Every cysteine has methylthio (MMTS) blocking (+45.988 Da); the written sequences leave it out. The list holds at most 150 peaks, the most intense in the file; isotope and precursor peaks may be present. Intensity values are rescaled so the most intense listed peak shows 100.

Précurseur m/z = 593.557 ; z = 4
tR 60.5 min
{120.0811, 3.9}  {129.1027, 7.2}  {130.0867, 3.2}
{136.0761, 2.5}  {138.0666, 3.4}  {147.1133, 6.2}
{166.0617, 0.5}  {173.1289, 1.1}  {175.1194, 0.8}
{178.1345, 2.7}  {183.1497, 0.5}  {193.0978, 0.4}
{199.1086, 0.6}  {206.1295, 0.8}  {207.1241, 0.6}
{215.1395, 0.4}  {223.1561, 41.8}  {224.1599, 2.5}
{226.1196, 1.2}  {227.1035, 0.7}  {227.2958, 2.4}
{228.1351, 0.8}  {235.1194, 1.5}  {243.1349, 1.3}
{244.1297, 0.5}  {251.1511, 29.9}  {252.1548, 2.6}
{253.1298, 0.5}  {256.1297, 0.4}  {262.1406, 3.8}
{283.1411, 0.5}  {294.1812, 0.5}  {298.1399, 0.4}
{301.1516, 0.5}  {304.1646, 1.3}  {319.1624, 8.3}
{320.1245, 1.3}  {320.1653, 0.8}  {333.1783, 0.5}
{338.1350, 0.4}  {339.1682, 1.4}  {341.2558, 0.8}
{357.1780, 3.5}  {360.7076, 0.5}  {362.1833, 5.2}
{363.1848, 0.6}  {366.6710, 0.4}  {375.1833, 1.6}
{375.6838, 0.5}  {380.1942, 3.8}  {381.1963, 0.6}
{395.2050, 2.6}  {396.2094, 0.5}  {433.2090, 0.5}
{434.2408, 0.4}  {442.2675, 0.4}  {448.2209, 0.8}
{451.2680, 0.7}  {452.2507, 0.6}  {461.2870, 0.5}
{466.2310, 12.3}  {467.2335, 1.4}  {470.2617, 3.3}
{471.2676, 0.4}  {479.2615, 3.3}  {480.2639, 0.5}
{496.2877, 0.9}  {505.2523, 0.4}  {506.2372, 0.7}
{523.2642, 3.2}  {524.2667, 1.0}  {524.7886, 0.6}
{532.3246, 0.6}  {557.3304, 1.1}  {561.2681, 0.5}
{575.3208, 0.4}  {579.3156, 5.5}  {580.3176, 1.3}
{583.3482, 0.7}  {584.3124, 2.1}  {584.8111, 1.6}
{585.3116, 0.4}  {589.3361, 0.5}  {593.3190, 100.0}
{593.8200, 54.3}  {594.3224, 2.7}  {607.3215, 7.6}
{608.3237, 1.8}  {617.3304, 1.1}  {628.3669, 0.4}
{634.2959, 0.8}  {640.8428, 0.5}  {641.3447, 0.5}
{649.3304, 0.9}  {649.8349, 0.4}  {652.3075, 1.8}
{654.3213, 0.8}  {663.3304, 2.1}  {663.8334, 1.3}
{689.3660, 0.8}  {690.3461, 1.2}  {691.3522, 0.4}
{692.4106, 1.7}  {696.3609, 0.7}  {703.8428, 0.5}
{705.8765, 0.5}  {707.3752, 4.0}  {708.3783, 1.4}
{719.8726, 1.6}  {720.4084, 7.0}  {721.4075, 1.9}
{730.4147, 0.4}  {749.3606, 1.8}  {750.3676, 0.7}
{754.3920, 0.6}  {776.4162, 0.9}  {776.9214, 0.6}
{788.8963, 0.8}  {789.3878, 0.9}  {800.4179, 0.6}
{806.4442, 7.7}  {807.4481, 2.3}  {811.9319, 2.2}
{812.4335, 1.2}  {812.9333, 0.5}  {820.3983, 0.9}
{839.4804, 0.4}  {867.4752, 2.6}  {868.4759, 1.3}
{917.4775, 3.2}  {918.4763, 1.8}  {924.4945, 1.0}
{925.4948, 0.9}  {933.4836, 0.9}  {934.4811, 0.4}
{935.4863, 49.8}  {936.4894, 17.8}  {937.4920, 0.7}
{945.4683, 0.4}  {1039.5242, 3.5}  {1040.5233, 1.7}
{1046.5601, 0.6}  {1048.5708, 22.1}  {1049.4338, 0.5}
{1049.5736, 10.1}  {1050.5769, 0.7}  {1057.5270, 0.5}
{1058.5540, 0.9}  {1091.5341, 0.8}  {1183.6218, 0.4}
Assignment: KIVSEADGYQPHLIAPEQGYR - strong, 90%
Modified residues: none | Calculated monoisotopic mass: 2370.1968 Da | Precursor neutral mass: 2370.199 Da | Residues whose order the peaks leave open: K1-V3, S4-E5, D7-G8, Y9-Q10, G19-Y20
Fragment assignments:
m/z 175.12: y1+
m/z 395.21: y3+
m/z 523.26: y4+
m/z 652.31: y5+
m/z 749.36: y6+
m/z 375.18: y6++
m/z 820.40: y7+
m/z 933.48: y8+
m/z 1046.56: y9+
m/z 1183.62: y10+
m/z 640.84: y11++
m/z 341.26: b3+
m/z 557.33: b5+
m/z 628.37: b6+
m/z 800.42: b8+
m/z 1091.53: b10+
m/z 663.33: b12++
m/z 719.87: b13++
m/z 776.42: b14++
m/z 811.93: b15++
m/z 505.25: y4-H2O+
m/z 506.24: y4-NH3+
m/z 634.30: y5-H2O+
m/z 366.67: y6-NH3++
m/z 696.36: y12-NH3++
m/z 945.47: b9-H2O+
m/z 654.32: b12-H2O++
m/z 136.08: Y immonium
m/z 375.68: y6++ isotope
m/z 396.21: y3+ isotope
m/z 524.27: y4+ isotope
m/z 641.34: y11++ isotope
m/z 663.83: b12++ isotope
m/z 750.37: y6+ isotope
m/z 776.92: b14++ isotope
m/z 812.43: b15++ isotope
m/z 812.93: b15++ 2nd isotope
m/z 934.48: y8+ isotope

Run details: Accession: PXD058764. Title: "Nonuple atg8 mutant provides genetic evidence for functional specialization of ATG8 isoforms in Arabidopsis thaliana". Material from Arabidopsis thaliana was analysed. Recorded for this sample: strain: Col-0; material: seedlings, 7-day-old; extract: streptavidin pull-down of biotinylated proteins, on-bead trypsin digest. The proteins underwent trypsin digestion. Setup: Orbitrap Exploris 480, HCD.